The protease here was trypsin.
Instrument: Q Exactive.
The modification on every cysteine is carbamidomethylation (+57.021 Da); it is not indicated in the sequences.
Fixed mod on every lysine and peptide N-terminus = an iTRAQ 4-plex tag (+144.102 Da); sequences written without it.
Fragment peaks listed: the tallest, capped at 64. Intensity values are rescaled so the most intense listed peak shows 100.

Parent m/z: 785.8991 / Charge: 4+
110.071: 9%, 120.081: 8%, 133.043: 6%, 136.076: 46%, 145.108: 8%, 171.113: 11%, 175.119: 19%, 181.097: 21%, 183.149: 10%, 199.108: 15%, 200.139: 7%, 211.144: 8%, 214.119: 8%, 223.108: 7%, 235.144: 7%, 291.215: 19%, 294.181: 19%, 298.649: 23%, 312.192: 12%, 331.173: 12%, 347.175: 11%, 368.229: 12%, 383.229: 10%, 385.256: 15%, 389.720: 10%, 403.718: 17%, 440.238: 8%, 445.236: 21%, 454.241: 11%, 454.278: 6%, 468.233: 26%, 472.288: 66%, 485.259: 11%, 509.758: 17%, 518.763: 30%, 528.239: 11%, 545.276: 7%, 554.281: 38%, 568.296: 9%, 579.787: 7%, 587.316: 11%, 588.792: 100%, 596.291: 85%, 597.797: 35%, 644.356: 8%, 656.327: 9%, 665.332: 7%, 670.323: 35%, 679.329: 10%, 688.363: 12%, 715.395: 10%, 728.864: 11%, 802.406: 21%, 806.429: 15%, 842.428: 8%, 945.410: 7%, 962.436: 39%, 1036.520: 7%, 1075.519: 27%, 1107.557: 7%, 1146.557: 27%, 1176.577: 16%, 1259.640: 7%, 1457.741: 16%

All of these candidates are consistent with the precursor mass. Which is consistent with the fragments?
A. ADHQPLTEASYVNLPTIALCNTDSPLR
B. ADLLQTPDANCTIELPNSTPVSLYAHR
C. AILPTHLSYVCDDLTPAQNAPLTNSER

ADHQPLTEASYVNLPTIALCNTDSPLR, labeled A.

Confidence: almost certain, 99%
Peak assignments:
175.12: y1
385.26: y3
472.29: y4
587.32: y5
688.36: y6
802.41: y7
962.44: y8
1075.52: y9
1146.56: y10
1259.64: y11
1457.74: y13
331.17: b2
468.23: b3
596.29: b4
298.65: b4^2
347.18: b5^2
806.43: b6
403.72: b6^2
454.24: b7^2
1036.52: b8
518.76: b8^2
1107.56: b9
554.28: b9^2
597.80: b10^2
679.33: b11^2
728.86: b12^2
842.43: b14^2
368.23: y3-NH3
454.28: y4-H2O
945.41: y8-NH3
445.24: b7-H2O^2
509.76: b8-H2O^2
545.28: b9-H2O^2
1176.58: b10-H2O
588.79: b10-H2O^2
670.32: b11-H2O^2
440.24: a3
568.30: a4
171.11: PT-CO internal
181.10: PT-H2O internal
183.15: PL-CO internal
199.11: PT internal
211.14: PL internal
214.12: VN internal
294.18: PLT-H2O internal
312.19: PLT internal
383.23: PTIA internal
110.07: immonium H
133.04: immonium C(cam)
136.08: immonium Y
145.11: cleaved tag